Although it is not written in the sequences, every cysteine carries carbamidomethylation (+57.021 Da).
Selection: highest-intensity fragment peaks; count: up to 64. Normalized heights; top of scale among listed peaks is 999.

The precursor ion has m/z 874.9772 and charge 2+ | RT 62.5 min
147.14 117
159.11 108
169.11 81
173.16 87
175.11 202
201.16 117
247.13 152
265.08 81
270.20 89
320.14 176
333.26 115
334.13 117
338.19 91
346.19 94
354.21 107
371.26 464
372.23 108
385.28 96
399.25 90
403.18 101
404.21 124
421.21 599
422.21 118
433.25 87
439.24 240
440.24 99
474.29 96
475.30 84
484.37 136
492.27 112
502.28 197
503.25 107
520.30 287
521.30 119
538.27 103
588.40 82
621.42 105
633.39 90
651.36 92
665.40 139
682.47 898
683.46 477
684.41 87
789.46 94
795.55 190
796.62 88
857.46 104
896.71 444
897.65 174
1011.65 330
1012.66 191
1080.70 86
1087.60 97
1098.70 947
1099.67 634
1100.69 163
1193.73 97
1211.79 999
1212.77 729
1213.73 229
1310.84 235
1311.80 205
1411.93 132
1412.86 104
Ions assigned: 147.14 = a2, 175.11 = b2 or y1, 320.14 = b3-H2O, 338.19 = b3, 371.26 = y3, 372.23 = y3 isotope, 421.21 = b4-H2O, 422.21 = b4-H2O isotope, 439.24 = b4, 440.24 = b4 isotope, 484.37 = y4, 520.30 = b5-H2O, 521.30 = b5-H2O isotope, 538.27 = b5, 633.39 = b6-H2O, 651.36 = b6, 665.40 = y6-NH3, 682.47 = y6, 683.46 = y6 isotope, 795.55 = y7, 796.62 = y7 isotope, 896.71 = y8, 897.65 = y8 isotope, 1011.65 = y9, 1012.66 = y9 isotope, 1080.70 = y10-H2O, 1098.70 = y10, 1099.67 = y10 isotope, 1193.73 = y11-H2O, 1211.79 = y11, 1212.77 = y11 isotope, 1310.84 = y12, 1311.80 = y12 isotope, 1411.93 = y13, 1412.86 = y13 isotope
Call: SSYTVLSDTLPTLPVR - 0.99
Mods: none; Theoretical neutral mass: 1747.9356 Da; Matched intensity: 76%; Bond coverage: 10 of 15; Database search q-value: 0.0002; Source protein: Enoyl-CoA hydratase/Enoyl-CoA isomerase/3-hydroxyacyl-CoA dehydrogenase, putative (28H13.415, Q586V7); Residues: 325-340; Residues whose order the peaks leave open: S1-Y3, P11-T12, P14-R16

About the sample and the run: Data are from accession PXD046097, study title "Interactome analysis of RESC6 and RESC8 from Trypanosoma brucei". Sample species: Trypanosoma brucei. The study asks how the organizer protein RESC14 shapes protein interactions within the RNA editing substrate binding complex in Trypanosoma brucei mitochondria. RESC6 and RESC8 were TurboID-tagged in a RESC14 RNAi background, biotinylated mitochondrial proteins were pulled down with streptavidin, and the parental 29-13 cells served as the negative control. Recorded for this sample: strain: procyclic form 29-13; material: mitochondrial extract; extract: streptavidin pulldown of biotinylated proteins; genotype: RESC6-TurboID, RESC14 RNAi. The digest was prepared with trypsin. The instrument was Orbitrap Fusion Lumos, and the fragmentation method was HCD. Fragment masses are of low resolution, good to about 0.5 m/z.